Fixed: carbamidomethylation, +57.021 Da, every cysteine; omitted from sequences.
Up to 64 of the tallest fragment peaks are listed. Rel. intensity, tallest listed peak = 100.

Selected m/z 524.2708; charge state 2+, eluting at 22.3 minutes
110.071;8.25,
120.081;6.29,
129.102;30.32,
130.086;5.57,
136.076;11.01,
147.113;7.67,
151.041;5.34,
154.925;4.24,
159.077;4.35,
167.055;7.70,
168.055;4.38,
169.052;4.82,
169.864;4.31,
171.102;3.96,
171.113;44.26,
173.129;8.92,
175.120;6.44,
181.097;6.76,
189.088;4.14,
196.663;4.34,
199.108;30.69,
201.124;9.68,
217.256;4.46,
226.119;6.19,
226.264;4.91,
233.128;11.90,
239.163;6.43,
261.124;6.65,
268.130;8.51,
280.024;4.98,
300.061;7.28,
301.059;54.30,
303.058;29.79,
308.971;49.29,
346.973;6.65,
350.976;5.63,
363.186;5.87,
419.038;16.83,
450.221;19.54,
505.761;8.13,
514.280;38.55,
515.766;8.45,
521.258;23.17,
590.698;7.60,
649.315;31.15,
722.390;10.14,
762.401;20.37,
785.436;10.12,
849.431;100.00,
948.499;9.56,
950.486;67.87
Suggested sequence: PTSLQASSEK
Confidence: almost certain
Not ruled out: none
Mods: none; Elemental formula: C43H74N12O18; Error: +2.5 ppm; Intensity explained: 53%; Backbone bonds with an ion: 8 of 9; Source protein: Myocyte-specific enhancer factor 2B (MEF2B, Q02080); Taxon: Homo sapiens; Order taken from the database: S8-E9
Peaks accounted for:
ion	m/z
y8	849.431
y9	950.486
a2	171.113
y6	649.315
b2	199.108
y1-H2O	129.102
y5	521.258
y7	762.401
y4	450.221
int. SL	201.124
int. SL-CO	173.129
b3-H2O	268.130
y1	147.113
b2-H2O	181.097
y3	363.186
y1-NH3	130.086
int. AS	159.077
int. TS	189.088

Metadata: The sample analysed here came from Homo sapiens. MS2 fragmentation method: HCD.